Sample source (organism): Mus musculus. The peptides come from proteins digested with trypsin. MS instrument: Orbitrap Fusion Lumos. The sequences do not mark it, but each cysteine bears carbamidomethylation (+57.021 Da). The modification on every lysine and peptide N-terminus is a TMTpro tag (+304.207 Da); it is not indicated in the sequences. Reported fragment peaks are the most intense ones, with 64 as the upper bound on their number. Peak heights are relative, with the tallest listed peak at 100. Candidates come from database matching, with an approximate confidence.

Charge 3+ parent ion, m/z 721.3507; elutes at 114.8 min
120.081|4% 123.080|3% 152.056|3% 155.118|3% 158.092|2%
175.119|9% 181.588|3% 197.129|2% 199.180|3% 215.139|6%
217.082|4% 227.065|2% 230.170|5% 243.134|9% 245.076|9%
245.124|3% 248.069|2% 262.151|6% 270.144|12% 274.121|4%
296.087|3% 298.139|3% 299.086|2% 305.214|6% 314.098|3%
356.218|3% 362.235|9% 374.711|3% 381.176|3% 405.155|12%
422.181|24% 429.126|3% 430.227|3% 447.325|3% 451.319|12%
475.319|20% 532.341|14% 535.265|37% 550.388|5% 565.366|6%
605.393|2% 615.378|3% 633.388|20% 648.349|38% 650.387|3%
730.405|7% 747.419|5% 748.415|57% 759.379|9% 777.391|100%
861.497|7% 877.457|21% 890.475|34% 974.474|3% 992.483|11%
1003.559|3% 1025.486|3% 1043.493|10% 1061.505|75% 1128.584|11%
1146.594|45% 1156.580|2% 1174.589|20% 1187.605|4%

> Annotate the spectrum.
- 175.12: y1
- 262.15: y2
- 422.18: y3
- 535.27: y4
- 648.35: y5
- 777.39: y6
- 890.48: y7
- 1003.56: y8
- 362.24: b1
- 475.32: b2
- 532.34: b3
- 633.39: b4
- 748.42: b5
- 877.46: b6
- 992.48: b7
- 158.09: y1-17
- 245.12: y2-17
- 405.16: y3-17
- 759.38: y6-18
- 1187.61: y10-98
- 615.38: b4-18
- 730.41: b5-18
- 974.47: b7-18
- 1061.51: b8-98
- 1174.59: b9-98
- 447.33: a2
- 605.39: a4
- 215.14: internal IE-28
- 217.08: internal TD
- 227.07: internal DE-18
- 243.13: internal IE
- 245.08: internal DE
- 248.07: internal CS
- 274.12: internal IC
- 356.22: internal LIE
- 305.21: intact tag

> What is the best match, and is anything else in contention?
GLGTDEDS(ph)LIEIICSR
ID confidence: high, 99%

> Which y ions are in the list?
y1, y2, y3, y4, y5, y6, y7 and y8.

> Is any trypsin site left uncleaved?
The peptide contains none.

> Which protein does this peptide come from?
Annexin A2 (Anxa2, P07356), residues 120 to 135.

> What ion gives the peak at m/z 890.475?
The peak at m/z 890.475 comes from y7, that is, the last 7 residues (IEIICSR), charge 1+.